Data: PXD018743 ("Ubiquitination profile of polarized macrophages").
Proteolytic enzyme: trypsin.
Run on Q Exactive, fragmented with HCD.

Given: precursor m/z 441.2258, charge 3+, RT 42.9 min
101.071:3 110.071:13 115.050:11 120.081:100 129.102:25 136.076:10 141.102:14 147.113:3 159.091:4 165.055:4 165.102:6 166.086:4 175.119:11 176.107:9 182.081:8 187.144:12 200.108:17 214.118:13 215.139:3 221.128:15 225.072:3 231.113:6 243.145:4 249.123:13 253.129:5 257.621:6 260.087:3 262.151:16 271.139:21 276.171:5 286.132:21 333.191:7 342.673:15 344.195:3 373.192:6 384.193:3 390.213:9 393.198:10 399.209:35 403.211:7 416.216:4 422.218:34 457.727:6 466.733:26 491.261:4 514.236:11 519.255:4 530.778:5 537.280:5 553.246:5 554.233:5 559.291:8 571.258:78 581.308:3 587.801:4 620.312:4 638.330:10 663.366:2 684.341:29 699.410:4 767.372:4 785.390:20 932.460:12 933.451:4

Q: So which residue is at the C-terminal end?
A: Arginine, symbol R.

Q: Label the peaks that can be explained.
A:
y1 175.119
y2 262.151
y3 399.209
y3(2+) 200.108
y4 514.236
y4(2+) 257.621
y5 571.258
y5(2+) 286.132
y6 684.341
y6(2+) 342.673
y7 785.390
y7(2+) 393.198
y8 932.460
y8(2+) 466.733
y9(2+) 587.801
b2 390.213
b3 537.280
b4 638.330
y5-H2O 553.246
y5-NH3 554.233
y7-H2O 767.372
y7-H2O(2+) 384.193
y8-H2O(2+) 457.727
b4-H2O 620.312
internal TI-CO 187.144
internal TI 215.139
internal FT-CO 221.128
internal FT-H2O 231.113
internal FT 249.123
internal K(gg)FT 491.261
Imm-H 110.071
Imm-F 120.081

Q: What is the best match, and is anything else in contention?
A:
  FK(gg)FTIGDHSR (99%)

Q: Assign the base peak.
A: m/z 120.081 is labelled Imm-F, which refers to the immonium ion of phenylalanine.